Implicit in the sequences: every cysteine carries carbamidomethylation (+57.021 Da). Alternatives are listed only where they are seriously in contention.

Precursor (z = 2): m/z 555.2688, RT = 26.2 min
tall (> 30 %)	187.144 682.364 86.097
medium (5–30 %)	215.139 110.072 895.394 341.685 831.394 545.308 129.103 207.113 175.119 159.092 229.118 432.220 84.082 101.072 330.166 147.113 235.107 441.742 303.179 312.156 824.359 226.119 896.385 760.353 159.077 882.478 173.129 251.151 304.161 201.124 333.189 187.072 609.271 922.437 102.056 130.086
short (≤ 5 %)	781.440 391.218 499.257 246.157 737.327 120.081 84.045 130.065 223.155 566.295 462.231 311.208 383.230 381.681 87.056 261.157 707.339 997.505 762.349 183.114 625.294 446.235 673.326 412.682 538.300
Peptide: TIASQM[Oxidation]ESAR
Certainty: high
Formula: C43H76N14O18S; Calculated mass: 1108.5183 Da; Explained intensity: 42%; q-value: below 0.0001; From protein: DNA topoisomerase 1 (topA, A1AZS7); Protein positions: 374-383; Precursor neutral mass: 1108.523 Da; Residues the ladder does not order: T1-I2
Marked peaks: 84.045 -> E-H2O immonium | 86.097 -> L/I immonium | 101.072 -> Q immonium | 102.056 -> E immonium | 175.119 -> y1 | 187.144 -> a2 | 215.139 -> b2 | 246.157 -> y2 | 333.189 -> y3 | 412.682 -> y7²⁺ | 462.231 -> y4 | 609.271 -> y5 | 673.326 -> y6-CH4SO | 737.327 -> y6 | 824.359 -> y7 | 831.394 -> y8-CH4SO | 895.394 -> y8
Probable second peptide in the scan: LDTVHIEGAR (2+, m/z 555.80): 229.118 -> b2 | 303.179 -> y3 | 330.166 -> b3 | 432.220 -> y4 | 545.308 -> y5 | 566.295 -> b5 | 682.364 -> y6 | 882.478 -> y8 | 997.505 -> y9

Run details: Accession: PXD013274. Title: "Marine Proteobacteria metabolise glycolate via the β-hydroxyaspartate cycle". This one is from Paracoccus denitrificans PD1222. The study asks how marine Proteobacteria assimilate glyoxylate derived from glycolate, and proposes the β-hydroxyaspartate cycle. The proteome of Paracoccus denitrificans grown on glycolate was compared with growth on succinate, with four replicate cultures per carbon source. Recorded for this sample: strain: PD1222; material: cells; time: mid-exponential phase; extract: SDS lysate, tryptic peptides (SP3). Digest: trypsin. Note that the instrument was Q Exactive.